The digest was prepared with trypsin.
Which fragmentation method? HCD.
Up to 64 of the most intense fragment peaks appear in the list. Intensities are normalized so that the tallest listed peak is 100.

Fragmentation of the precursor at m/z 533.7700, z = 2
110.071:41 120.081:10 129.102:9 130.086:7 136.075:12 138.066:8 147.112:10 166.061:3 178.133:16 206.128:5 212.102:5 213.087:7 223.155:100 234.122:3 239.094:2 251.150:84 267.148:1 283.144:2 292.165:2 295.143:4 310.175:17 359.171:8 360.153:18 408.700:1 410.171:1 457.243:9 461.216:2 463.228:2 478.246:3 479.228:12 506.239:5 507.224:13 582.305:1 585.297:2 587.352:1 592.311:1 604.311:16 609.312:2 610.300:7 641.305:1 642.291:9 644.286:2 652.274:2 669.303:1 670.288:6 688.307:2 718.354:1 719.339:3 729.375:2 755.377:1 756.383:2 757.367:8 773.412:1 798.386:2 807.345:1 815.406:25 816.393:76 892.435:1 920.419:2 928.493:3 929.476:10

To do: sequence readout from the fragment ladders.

The 2+ precursor ion, m/z 533.7700, has neutral mass 1065.525 Da.

y fragments, read from the C-terminus, starting with one water and one proton (19.018):
y1 147.112: +128.094 = K
y2 310.175: +163.063 = Y
y3 457.243: +147.068 = F
y4 604.311: +147.068 = F
y5 719.339: +115.028 = possibly D
y6 816.393: +97.054 = P
y7 929.476: +113.083 = L/I
Gap between the last y ion and the whole peptide (MH+): 137.06 = H

b series, read from the N-terminus, starting from a proton (1.007):
b2 251.150: +250.143 = possibly H + L/I
b4 463.228: +212.078 = possibly D + P
b5 610.300: +147.072 = F
b6 757.367: +147.067 = F
b7 920.419: +163.052 = Y
Going from the last b ion to the whole peptide (MH+ minus water): 128.10 = K

What the steps support is HLP<gap 115.028>FFYK; they leave the rest open. Mass does not tell L from I, so L stands for either.

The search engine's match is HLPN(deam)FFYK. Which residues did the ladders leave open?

Gap 115.028 -> N(deam) (115.027)
Total: 1065.528 Da calculated, 1065.525 Da from the precursor.

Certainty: near certain, 99%
Explained peaks: immonium H = 110.071, immonium F = 120.081, y1-H2O = 129.102, y1-NH3 = 130.086, immonium Y = 136.075, y1 = 147.112, int(PN(deam)) = 213.087, a2 = 223.155, b2 = 251.150, int(FF-CO) = 267.148, y2-H2O = 292.165, int(FF) = 295.143, y2 = 310.175, int(PN(deam)F) = 360.153, y6++ = 408.700, int(N(deam)FF) = 410.171, y3 = 457.243, b4 = 463.228, int(PN(deam)FF) = 507.224, a5 = 582.305, y4 = 604.311, b5 = 610.300, int(PN(deam)FFY) = 670.288, y5 = 719.339, a6 = 729.375, b6 = 757.367, y6 = 816.393, a7 = 892.435, b7 = 920.419, y7 = 929.476